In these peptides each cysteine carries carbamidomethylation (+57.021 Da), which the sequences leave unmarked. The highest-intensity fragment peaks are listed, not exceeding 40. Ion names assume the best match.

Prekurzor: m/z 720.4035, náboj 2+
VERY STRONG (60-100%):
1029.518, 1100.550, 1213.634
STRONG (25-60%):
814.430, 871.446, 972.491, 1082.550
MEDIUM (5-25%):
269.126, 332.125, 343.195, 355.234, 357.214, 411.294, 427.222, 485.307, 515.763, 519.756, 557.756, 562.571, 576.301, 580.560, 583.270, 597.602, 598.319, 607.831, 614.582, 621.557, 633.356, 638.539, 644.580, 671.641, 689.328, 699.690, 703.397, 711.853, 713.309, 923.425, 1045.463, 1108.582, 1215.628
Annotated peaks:
mz,ion
814.43,y7
871.45,y8
972.49,y9
1029.52,y10
1100.55,y11
1213.63,y12
411.29,b4
427.22,y8-H2O++
1082.55,y11-H2O
598.32,y12-H2O++
343.20,internal-IAGT
355.23,internal-IIAG
Likeliest peptide: LIIAGTGPAEEQLK
Assignment confidence: 0.90
Alternatives: none
Molecular formula: C64H110N16O21
Intensity explained: 61%
Bonds covered: 6 of 13
Observed mass: 1438.792 Da
Residues the ladder does not order: P8-K14

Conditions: Proteins were cut into peptides with trypsin. MS instrument: timsTOF Pro.